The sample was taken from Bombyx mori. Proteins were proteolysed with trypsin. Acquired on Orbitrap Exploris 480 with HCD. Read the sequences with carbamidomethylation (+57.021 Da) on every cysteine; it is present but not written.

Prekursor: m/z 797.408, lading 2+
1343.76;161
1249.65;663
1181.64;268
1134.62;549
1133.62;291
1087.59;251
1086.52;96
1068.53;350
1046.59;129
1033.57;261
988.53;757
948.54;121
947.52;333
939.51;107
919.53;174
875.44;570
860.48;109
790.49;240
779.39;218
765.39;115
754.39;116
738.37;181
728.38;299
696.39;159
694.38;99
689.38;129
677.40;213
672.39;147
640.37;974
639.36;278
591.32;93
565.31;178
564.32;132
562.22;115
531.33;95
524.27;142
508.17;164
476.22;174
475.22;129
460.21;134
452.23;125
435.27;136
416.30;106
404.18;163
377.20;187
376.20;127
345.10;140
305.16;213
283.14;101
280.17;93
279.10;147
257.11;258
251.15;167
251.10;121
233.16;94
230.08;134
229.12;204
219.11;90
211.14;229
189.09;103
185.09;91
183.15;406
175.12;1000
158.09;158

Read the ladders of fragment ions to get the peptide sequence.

Given a precursor m/z of 797.408 and a charge of 2+, the neutral mass equals 1592.801 Da.

Reading the y ions from the C-terminus, with water plus a proton (19.018) as the start:
y1 175.12: +156.10 = R
y3 435.27: +260.15 = possibly F + L/I (order not shown)
y4 564.32: +129.05 = E
y5 677.40: +113.08 = L/I
y6 790.49: +113.09 = L/I
y7 919.53: +129.04 = E
y8 1033.57: +114.04 = N
y9 1134.62: +101.05 = T
y10 1249.65: +115.03 = D
Subtracting the last y ion from MH+: 344.16 = an open gap

These singly charged ions give only part of the sequence: [gap 344.16]DTNELLE[gap 260.15]R. Read L as L or I.

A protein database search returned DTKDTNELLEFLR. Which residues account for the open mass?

344.16 = DTK (calculated 344.170)
260.15 = FL (calculated 260.152)
Peptide mass: 1592.805 Da (calculated).

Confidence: 0.99
Peak annotations: y1 = 175.12, y10 = 1249.65, y9 = 1134.62, y8 = 1033.57, y6 = 790.49, y5 = 677.40, y7 = 919.53, y1-NH3 = 158.09, y3 = 435.27, b4 = 460.21, y4 = 564.32, y11^2 = 689.38, a2 = 189.09
Likely interfering peptide: LHLQGTDYGTFLANEPSPLSVSTIDDKLR/4 at m/z 797.66, with b2 = 251.15, y3 = 416.30, y4 = 531.33, b7 = 765.39, y7 = 860.48, y8 = 947.52, y9 = 1046.59, b10 = 1086.52, y10 = 1133.62, y12 = 1343.76